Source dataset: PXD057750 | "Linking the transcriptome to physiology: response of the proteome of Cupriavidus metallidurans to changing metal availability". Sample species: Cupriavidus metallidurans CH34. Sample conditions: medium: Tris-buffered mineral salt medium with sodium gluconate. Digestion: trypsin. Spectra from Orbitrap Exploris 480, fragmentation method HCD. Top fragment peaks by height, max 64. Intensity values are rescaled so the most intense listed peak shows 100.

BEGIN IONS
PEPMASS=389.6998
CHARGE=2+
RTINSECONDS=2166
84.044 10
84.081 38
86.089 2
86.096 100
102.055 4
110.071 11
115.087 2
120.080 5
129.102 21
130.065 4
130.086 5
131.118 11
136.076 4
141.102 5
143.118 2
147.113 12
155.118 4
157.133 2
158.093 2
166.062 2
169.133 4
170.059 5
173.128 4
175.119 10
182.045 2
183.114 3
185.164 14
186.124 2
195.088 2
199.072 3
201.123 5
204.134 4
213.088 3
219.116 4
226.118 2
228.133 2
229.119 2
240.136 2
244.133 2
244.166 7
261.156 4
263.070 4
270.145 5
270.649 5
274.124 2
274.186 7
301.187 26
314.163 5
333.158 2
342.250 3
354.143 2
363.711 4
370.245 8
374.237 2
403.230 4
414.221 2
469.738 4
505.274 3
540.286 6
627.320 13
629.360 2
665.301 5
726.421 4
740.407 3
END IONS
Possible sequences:
#1 LC(cam)GFPGK | very likely
Formula: C35H55N9O9S | Calculated mass: 777.3843 Da | Mass error: +0.9 ppm | Intensity explained: 50% | Bonds covered: 5 of 6 | Source protein: 3'-5' exonuclease (Rmet_2114, Q1LLI3) | Position in protein: 183-189 | Species: Cupriavidus metallidurans | Neutral mass: 777.385 Da | Order taken from the database: G3-F4
Assignments: 84.081 -> imm(K-NH3) | 86.096 -> imm(L/I) | 120.080 -> imm(F) | 129.102 -> y(1)-H2O | 130.086 -> y(1)-NH3 | 147.113 -> y(1) | 186.124 -> y(2)-H2O | 204.134 -> y(2) | 274.124 -> b(2) | 301.187 -> y(3) | 333.158 -> y(6)^2 | 505.274 -> y(5) | 665.301 -> y(6)
Looks chimeric with: LVESLSHEVR, 3+, precursor 390.22. Ions: 175.119 -> y(1) | 274.186 -> y(2) | 403.230 -> y(3) | 540.286 -> y(4) | 627.320 -> y(5) | 740.407 -> y(6)